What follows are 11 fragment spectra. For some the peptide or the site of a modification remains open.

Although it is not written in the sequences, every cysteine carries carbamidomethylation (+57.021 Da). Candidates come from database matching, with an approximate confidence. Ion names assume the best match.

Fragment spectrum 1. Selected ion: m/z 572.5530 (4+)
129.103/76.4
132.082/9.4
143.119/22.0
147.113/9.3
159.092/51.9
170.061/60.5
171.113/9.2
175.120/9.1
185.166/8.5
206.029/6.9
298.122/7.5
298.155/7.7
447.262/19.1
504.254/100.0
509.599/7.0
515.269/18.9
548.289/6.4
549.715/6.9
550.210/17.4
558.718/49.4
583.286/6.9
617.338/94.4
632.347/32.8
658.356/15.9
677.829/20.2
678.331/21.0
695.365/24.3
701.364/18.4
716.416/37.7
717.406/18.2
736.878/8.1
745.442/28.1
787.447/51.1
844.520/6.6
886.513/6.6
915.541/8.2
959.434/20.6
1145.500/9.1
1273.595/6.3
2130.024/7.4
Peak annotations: 175.120 -> y1 | 504.254 -> y4 | 617.338 -> y5 | 716.416 -> y6 | 787.447 -> y7 | 886.513 -> y8 | 658.356 -> y17^3+ | 515.269 -> b8^2+ | 1273.595 -> b10 | 298.155 -> b2-NH3 | 143.119 -> int VA-CO | 171.113 -> int VA | 159.092 -> imm(W)
Shortlist:
1. KWQVSREDQ[Deamidated]DKVAVLSQNR (0.75)
2. KWQ[Deamidated]VSREDQDKVAVLSQNR (0.15)
From protein: Acetyl-CoA acetyltransferase, cytosolic (ACAT2, Q9BWD1) | Protein's organism: Homo sapiens | Observed mass: 2286.183 Da

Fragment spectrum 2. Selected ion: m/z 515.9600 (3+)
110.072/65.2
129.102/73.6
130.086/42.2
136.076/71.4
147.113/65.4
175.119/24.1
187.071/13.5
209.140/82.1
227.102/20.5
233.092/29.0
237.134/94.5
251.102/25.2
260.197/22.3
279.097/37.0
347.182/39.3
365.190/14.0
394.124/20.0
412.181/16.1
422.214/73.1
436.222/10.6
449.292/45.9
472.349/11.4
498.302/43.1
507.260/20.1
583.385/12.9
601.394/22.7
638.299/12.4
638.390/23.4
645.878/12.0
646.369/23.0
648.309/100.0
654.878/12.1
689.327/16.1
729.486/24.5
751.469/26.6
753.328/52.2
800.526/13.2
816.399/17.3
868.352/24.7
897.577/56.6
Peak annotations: 147.113 -> y1 | 260.197 -> y2 | 472.349 -> y4 | 601.394 -> y5 | 729.486 -> y6 | 800.526 -> y7 | 897.577 -> y8 | 449.292 -> y8^2+ | 654.878 -> y12^2+ | 237.134 -> b2 | 365.190 -> b3 | 422.214 -> b4 | 648.309 -> b6 | 816.399 -> b8 | 129.102 -> y1-H2O | 130.086 -> y1-NH3 | 583.385 -> y5-H2O | 645.878 -> y12-H2O^2+ | 646.369 -> y12-NH3^2+ | 347.182 -> b3-H2O | 209.140 -> a2 | 227.102 -> int PE | 412.181 -> int QGPE | 638.390 -> int PAKEVL | 110.072 -> imm(H)
Shortlist:
1. HVQGPEPAKEVLLK selected as M+1 (0.90)
Backbone bonds with an ion: 10 of 13 | From protein: Cingulin (CGN, Q9P2M7) | Protein's organism: Homo sapiens | Observed mass: 1544.858 Da (M+1 peak)

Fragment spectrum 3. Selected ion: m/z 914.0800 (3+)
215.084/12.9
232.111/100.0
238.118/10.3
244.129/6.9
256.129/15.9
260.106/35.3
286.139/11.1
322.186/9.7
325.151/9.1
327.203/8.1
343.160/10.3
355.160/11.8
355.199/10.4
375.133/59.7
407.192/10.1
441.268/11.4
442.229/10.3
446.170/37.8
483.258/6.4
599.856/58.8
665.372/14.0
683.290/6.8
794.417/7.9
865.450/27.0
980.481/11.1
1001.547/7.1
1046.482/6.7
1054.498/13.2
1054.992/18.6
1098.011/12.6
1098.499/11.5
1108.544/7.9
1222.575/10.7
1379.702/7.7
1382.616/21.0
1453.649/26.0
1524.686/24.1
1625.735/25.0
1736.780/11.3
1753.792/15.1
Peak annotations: 322.186 -> y2 | 665.372 -> y5 | 794.417 -> y6 | 865.450 -> y7 | 980.481 -> y8 | 1108.544 -> y9 | 1222.575 -> y10 | 1382.616 -> y11 | 1453.649 -> y12 | 1524.686 -> y13 | 1625.735 -> y14 | 1753.792 -> y15 | 1054.498 -> y19^2+ | 1098.011 -> y20^2+ | 260.106 -> b2 | 375.133 -> b3 | 446.170 -> b4 | 683.290 -> y11-NH3^2+ | 1736.780 -> y15-NH3 | 232.111 -> a2 | 238.118 -> int PSA-H2O | 244.129 -> int TAA | 256.129 -> int PSA | 286.139 -> int VDA | 343.160 -> int SPSA | 355.199 -> int AVSP | 483.258 -> int PSAVQ | 1054.992 -> y19^2+ 13C
Shortlist:
1. CVDAVSPSAVQTAACNQDAESQKFR selected as M+1 (0.75)
2. CVDAVSPSAVQ[Deamidated]TAACNQDAESQKFR (0.15)
From protein: Macrophage mannose receptor 1 (MRC1, P22897) | Protein's organism: Homo sapiens | Observed mass: 2739.218 Da (M+1 peak)

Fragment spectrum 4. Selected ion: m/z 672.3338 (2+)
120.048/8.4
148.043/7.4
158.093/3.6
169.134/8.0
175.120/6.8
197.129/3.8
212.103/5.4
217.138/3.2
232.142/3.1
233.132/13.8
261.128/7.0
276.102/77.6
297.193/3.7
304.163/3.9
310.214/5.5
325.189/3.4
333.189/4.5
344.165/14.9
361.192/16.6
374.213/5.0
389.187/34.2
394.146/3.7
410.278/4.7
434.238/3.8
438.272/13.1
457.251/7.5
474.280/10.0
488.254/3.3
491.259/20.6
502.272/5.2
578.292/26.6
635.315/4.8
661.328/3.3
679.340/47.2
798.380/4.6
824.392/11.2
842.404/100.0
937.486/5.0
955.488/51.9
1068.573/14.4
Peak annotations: 175.120 -> y1 | 232.142 -> y2 | 333.189 -> y3 | 434.238 -> y4 | 491.259 -> y5 | 578.292 -> y6 | 679.340 -> y7 | 842.404 -> y8 | 955.488 -> y9 | 1068.573 -> y10 | 276.102 -> b3 | 389.187 -> b4 | 502.272 -> b5 | 158.093 -> y1-NH3 | 661.328 -> y7-H2O | 824.392 -> y8-H2O | 937.486 -> y9-H2O | 635.315 -> y12-NH3^2+ | 212.103 -> b3-CH4SO | 325.189 -> b4-CH4SO | 438.272 -> b5-CH4SO | 361.192 -> a4 | 474.280 -> a5 | 233.132 -> int M[Oxidation]I-CO | 261.128 -> int M[Oxidation]I | 374.213 -> int M[Oxidation]II
Shortlist:
1. GAM[Oxidation]IIYTSGTTGR (0.90)
Backbone bonds with an ion: 10 of 12 | From protein: Malonate--CoA ligase ACSF3, mitochondrial (ACSF3, Q4G176) | Protein's organism: Homo sapiens | Observed mass: 1342.653 Da

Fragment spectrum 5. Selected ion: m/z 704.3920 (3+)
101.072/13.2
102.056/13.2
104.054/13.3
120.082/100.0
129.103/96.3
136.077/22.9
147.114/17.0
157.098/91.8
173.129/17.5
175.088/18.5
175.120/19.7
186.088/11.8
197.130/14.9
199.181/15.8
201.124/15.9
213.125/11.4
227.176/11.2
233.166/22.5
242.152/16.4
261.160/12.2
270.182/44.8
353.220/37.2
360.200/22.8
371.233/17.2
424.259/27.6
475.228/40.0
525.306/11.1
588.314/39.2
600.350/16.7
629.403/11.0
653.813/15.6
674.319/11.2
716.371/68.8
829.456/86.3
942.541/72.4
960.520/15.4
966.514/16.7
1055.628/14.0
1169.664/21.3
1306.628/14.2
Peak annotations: 175.120 -> y1 | 360.200 -> y3 | 475.228 -> y4 | 588.314 -> y5 | 716.371 -> y6 | 829.456 -> y7 | 942.541 -> y8 | 1055.628 -> y9 | 1169.664 -> y10 | 157.098 -> b1 | 270.182 -> b2 | 371.233 -> b3 | 353.220 -> b3-H2O | 424.259 -> b4-H2O | 525.306 -> b5-H2O | 129.103 -> a1 | 173.129 -> int TV-CO | 186.088 -> int NA | 199.181 -> int IL-CO | 201.124 -> int TV | 227.176 -> int IL | 242.152 -> int LQ | 101.072 -> imm(Q)
Shortlist:
1. [Carbamyl]-ILTATVDNANILLQIDNAR (0.99)
Backbone bonds with an ion: 12 of 18 | From protein: Keratin, type I cytoskeletal 17 (KRT17, Q04695) | Protein's organism: Homo sapiens | Observed mass: 2110.154 Da

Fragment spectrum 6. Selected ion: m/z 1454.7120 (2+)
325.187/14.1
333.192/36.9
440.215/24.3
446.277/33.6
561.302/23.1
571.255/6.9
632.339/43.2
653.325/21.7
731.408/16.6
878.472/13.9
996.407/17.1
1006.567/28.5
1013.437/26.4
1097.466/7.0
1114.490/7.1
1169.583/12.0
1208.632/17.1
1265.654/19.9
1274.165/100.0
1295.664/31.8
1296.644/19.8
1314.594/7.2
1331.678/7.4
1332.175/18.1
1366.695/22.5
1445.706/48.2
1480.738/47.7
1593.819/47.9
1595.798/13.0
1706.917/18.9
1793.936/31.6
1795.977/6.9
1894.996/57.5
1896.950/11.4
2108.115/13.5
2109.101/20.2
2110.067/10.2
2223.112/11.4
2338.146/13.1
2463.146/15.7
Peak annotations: 333.192 -> y2 | 446.277 -> y3 | 561.302 -> y4 | 632.339 -> y5 | 731.408 -> y6 | 878.472 -> y7 | 1006.567 -> y8 | 1208.632 -> y10 | 1295.664 -> y11 | 1366.695 -> y12 | 1480.738 -> y13 | 1593.819 -> y14 | 1706.917 -> y15 | 1793.936 -> y16 | 1894.996 -> y17 | 2108.115 -> y19 | 2223.112 -> y20 | 1274.165 -> y23^2+ | 1331.678 -> y24^2+ | 571.255 -> b5 | 1013.437 -> b9 | 1114.490 -> b10 | 1314.594 -> b12 | 1265.654 -> y23-NH3^2+ | 996.407 -> b9-NH3 | 1097.466 -> b10-NH3 | 1445.706 -> prec-NH3^2+ | 325.187 -> int PLN | 440.215 -> int DPLN | 653.325 -> int PLNDNV | 1332.175 -> y24^2+ 13C | 2109.101 -> y19 13C
Shortlist:
1. NMDPLNDNVTSLLNASSDKFVADLWK selected as M+1 (0.90)
Backbone bonds with an ion: 20 of 25 | From protein: Myosin-11 (MYH11, P35749) | Protein's organism: Homo sapiens | Observed mass: 2907.409 Da (M+1 peak)

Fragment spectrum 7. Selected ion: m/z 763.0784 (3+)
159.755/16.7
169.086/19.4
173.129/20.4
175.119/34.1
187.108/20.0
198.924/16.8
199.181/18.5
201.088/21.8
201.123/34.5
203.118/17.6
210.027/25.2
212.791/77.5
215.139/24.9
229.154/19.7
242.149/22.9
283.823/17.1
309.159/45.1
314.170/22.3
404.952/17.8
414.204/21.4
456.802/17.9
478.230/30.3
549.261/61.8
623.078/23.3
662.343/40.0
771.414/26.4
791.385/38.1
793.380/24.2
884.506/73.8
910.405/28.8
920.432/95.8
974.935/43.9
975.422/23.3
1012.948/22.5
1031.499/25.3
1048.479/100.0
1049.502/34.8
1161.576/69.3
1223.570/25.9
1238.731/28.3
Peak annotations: 175.119 -> y1 | 478.230 -> y4 | 549.261 -> y5 | 662.343 -> y6 | 791.385 -> y7 | 920.432 -> y8 | 1048.479 -> y9 | 1161.576 -> y10 | 771.414 -> b7 | 884.506 -> b8 | 1238.731 -> b11 | 173.129 -> int SL-CO | 201.088 -> int EA | 201.123 -> int SL | 242.149 -> int LQ | 314.170 -> int LEA
Shortlist:
1. LKSLEAEILQLQEELASSER selected as M+1 (0.90)
Backbone bonds with an ion: 10 of 19 | From protein: Myosin-10 (MYH10, P35580) | Protein's organism: Homo sapiens | Observed mass: 2286.213 Da (M+1 peak)

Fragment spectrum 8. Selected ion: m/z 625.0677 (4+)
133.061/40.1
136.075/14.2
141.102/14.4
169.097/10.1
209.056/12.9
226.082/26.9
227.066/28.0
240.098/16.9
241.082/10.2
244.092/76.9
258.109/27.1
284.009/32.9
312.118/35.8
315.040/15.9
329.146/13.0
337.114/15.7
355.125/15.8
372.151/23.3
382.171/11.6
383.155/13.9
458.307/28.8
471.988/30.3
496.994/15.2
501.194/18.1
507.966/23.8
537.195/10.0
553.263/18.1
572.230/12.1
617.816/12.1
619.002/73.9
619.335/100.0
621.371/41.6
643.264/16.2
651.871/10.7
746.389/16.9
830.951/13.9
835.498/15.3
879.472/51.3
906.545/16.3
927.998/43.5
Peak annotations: 458.307 -> y4 | 621.371 -> y5 | 835.498 -> y7 | 906.545 -> y8 | 651.871 -> y11^2+ | 830.951 -> y15^2+ | 879.472 -> y16^2+ | 927.998 -> y17^2+ | 619.002 -> y17^3+ | 244.092 -> b2 | 372.151 -> b3 | 501.194 -> b4 | 572.230 -> b5 | 643.264 -> b6 | 226.082 -> b2-H2O | 227.066 -> b2-NH3 | 355.125 -> b3-NH3 | 141.102 -> int AP-CO | 169.097 -> int AP | 240.098 -> int QE-H2O | 258.109 -> int QE | 329.146 -> int QEA | 553.263 -> int PPGSVD | 136.075 -> imm(Y) | 619.335 -> y17^3+ 13C
Shortlist:
1. DQQEAAPPGSVDHMKATIYGILR (0.99)
Backbone bonds with an ion: 12 of 22 | From protein: Cingulin (CGN, Q9P2M7) | Protein's organism: Homo sapiens | Observed mass: 2496.242 Da

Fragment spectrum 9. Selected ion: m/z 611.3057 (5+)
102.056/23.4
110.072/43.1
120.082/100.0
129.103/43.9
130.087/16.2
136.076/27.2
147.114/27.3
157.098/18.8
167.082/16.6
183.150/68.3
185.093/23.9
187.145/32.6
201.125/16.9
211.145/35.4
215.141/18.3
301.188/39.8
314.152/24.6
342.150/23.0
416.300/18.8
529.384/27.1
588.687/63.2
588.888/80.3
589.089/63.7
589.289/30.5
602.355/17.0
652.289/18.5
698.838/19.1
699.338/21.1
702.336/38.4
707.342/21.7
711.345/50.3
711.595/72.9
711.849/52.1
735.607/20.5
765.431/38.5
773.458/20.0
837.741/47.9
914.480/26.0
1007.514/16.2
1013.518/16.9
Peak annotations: 147.114 -> y1 | 416.300 -> y3 | 529.384 -> y4 | 773.458 -> y6 | 837.741 -> y21^3+ | 588.687 -> y25^5+ | 211.145 -> b2 | 129.103 -> y1-H2O | 130.087 -> y1-NH3 | 183.150 -> a2 | 102.056 -> imm(E) | 110.072 -> imm(H) | 120.082 -> imm(F) | 588.888 -> y25^5+ 13C | 589.089 -> y25^5+ 13C2 | 589.289 -> y25^5+ 13C3
Shortlist:
1. LPPSFPGNKDELMQHMDEVNDELIRK (0.60)
Observed mass: 3051.492 Da

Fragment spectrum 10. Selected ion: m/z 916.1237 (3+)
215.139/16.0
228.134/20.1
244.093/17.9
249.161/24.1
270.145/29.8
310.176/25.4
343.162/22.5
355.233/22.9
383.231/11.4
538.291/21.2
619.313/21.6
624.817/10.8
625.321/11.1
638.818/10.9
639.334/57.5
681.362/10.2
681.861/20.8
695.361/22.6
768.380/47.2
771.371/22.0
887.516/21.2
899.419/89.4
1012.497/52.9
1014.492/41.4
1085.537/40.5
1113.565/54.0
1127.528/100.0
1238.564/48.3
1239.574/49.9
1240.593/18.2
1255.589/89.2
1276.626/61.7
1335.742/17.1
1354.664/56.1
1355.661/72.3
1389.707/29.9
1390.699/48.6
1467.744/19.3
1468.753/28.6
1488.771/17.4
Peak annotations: 310.176 -> y2 | 538.291 -> y4 | 639.334 -> y5 | 768.380 -> y6 | 899.419 -> y7 | 1012.497 -> y8 | 1127.528 -> y9 | 1255.589 -> y10 | 1354.664 -> y11 | 1467.744 -> y12 | 1238.564 -> y10-NH3 | 215.139 -> int TL | 228.134 -> int VQ | 244.093 -> int QD | 343.162 -> int VQD | 1239.574 -> y10-NH3 13C | 1355.661 -> y11 13C | 1468.753 -> y12 13C
Shortlist:
1. [Acetyl]-ASTLEAMRDVYIVQDLMETDLYK (0.90)
Backbone bonds with an ion: 10 of 22 | From protein: Mitogen-activated protein kinase 3 (MAPK3, P27361) | Protein's organism: Homo sapiens | Observed mass: 2745.349 Da

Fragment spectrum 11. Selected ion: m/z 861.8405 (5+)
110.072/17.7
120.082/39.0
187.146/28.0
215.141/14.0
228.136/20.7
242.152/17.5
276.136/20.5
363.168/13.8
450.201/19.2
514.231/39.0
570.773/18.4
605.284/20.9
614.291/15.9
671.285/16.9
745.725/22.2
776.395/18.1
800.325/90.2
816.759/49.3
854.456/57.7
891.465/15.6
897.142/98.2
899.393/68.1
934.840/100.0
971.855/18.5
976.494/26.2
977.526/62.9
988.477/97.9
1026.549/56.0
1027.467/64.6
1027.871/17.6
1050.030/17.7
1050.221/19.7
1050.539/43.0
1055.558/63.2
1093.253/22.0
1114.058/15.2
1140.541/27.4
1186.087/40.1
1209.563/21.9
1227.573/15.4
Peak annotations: 776.395 -> y7 | 988.477 -> y9 | 745.725 -> y20^3+ | 816.759 -> y22^3+ | 854.456 -> y23^3+ | 897.142 -> y24^3+ | 934.840 -> y25^3+ | 977.526 -> y26^3+ | 1026.549 -> y27^3+ | 1055.558 -> y28^3+ | 1093.253 -> y29^3+ | 671.285 -> b6 | 800.325 -> b7 | 899.393 -> b8 | 450.201 -> b8^2+ | 514.231 -> b9^2+ | 1140.541 -> b10 | 570.773 -> b10^2+ | 1227.573 -> b11 | 614.291 -> b11^2+ | 1209.563 -> b11-H2O | 605.284 -> b11-H2O^2+ | 228.136 -> int VQ | 242.152 -> int QL | 276.136 -> int FQ | 363.168 -> int SFQ | 110.072 -> imm(H) | 120.082 -> imm(F)
Shortlist:
1. AFHEDAEVQLSFQLQINVPVRVLELSESHPDSGEQTVR selected as M+1 (0.80)
Observed mass: 4304.166 Da (M+1 peak)

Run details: The sample was obtained from Homo sapiens. Proteolysis was carried out with trypsin. Spectra were acquired by HCD fragmentation.